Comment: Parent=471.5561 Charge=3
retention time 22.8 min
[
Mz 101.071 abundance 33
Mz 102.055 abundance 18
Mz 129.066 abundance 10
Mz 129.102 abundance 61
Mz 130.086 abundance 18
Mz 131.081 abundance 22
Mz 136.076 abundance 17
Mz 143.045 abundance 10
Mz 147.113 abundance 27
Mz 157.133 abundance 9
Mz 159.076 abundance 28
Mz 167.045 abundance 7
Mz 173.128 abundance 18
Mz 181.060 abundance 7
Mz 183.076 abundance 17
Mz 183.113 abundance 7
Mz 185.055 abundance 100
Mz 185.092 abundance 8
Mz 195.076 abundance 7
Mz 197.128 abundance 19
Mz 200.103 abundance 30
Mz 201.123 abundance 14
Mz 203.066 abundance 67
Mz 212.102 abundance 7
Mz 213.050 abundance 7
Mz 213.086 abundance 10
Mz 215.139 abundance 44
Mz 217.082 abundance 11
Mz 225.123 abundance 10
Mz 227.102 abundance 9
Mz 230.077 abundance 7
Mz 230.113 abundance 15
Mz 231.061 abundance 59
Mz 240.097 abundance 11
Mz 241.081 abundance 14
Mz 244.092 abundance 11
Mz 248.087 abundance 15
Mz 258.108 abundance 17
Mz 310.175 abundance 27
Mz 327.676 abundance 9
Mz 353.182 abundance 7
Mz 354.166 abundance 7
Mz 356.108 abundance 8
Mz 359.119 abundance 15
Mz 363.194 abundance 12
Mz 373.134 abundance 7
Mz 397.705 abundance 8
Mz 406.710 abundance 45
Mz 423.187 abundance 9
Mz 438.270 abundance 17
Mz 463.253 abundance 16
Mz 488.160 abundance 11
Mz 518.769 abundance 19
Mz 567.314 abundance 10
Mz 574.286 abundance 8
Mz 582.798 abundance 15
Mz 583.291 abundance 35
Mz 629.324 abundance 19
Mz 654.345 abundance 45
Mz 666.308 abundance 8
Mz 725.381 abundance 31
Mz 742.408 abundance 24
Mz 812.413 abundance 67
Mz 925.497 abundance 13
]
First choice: DDQEISASEKYK [99%]
Modifications: none
Elemental formula: C59H93N15O25
Calculated mass: 1411.6467 Da
Share of listed intensity explained: 67%
Cleavages seen: 10 of 11
Order taken from the database: none
Peaks accounted for: 147.113 -> y1 | 310.175 -> y2 | 438.270 -> y3 | 567.314 -> y4 | 654.345 -> y5 | 327.676 -> y5++ | 725.381 -> y6 | 363.194 -> y6++ | 812.413 -> y7 | 406.710 -> y7++ | 925.497 -> y8 | 463.253 -> y8++ | 231.061 -> b2 | 359.119 -> b3 | 488.160 -> b4 | 129.102 -> y1-H2O | 130.086 -> y1-NH3 | 397.705 -> y7-H2O++ | 518.769 -> y9-H2O++ | 582.798 -> y10-H2O++ | 583.291 -> y10-NH3++ | 213.050 -> b2-H2O | 203.066 -> a2 | 131.081 -> internal SA-CO | 159.076 -> internal SA | 173.128 -> internal IS-CO | 183.113 -> internal IS-H2O | 201.123 -> internal IS | 217.082 -> internal SE | 230.113 -> internal QE-CO | 240.097 -> internal QE-H2O | 244.092 -> internal DQ | 258.108 -> internal QE | 373.134 -> internal DQE | 101.071 -> imm(Q) | 102.055 -> imm(E) | 136.076 -> imm(Y)

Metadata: The biological source of the sample is Homo sapiens. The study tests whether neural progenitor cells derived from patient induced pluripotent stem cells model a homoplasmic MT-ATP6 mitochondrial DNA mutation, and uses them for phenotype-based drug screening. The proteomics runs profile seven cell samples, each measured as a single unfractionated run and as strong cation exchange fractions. Sample conditions: method: strong cation exchange fractionation; extract: strong cation exchange peptide fraction; fraction: SCX fraction 2. Proteins were subjected to digestion with trypsin. Fragmentation used: HCD.